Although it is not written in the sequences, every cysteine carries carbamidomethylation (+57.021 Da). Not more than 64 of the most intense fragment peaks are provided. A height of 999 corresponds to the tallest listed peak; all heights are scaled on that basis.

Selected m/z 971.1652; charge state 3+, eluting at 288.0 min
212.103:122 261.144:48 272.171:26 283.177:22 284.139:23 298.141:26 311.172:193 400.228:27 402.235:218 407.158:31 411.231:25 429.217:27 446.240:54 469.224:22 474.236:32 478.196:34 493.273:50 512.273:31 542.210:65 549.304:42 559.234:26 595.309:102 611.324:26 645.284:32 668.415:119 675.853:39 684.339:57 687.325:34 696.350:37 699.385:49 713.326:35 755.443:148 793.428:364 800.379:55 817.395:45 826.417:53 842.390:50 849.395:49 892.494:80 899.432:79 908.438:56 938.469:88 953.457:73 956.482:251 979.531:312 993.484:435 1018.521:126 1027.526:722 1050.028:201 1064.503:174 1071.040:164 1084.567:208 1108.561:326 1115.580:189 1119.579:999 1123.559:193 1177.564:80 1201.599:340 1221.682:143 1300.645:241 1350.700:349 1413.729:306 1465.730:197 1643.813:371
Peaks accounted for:
212.103 → PN internal
298.141 → PEA internal
311.172 → PNV internal
402.235 → y4
474.236 → PNVY internal
493.273 → b5-H2O
512.273 → PEALT internal
549.304 → y5
595.309 → PSPEAL internal
793.428 → y7
938.469 → b9-NH3
956.482 → y8
1018.521 → y18-H2O++
1027.526 → y18++
1071.040 → y19++
1084.567 → y9
1108.561 → b20++
1119.579 → y20++
1300.645 → y11
1413.729 → y12
1643.813 → y14
Candidate: SLPNVYPSPEALTELSEKYPFFPASK
Certainty: 90%
Molecular formula: C137H203N29O41
Error: +1.6 ppm
Intensity explained: 55%
Backbone bonds with an ion: 12 of 25
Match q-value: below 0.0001
Residues the ladder does not order: S1-Y6, P9-L12, T13-E14, S16-E17, P23-K26

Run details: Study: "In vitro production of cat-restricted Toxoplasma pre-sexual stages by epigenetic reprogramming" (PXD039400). The study covers Homo sapiens and Toxoplasma gondii RH. Sample details: strain: RH AP2XII-1 mAID / AP2XI-2 mAID; material: infected human foreskin fibroblast cells; genotype: AP2XII-1 and AP2XI-2 conditional double knockdown (auxin-inducible degron); treatment: indole-3-acetic acid (AP2 depletion); time: 48 h; medium: DMEM with 10% fetal bovine serum. The peptides come from proteins digested with trypsin. Mass spectrometer used: Q Exactive HF.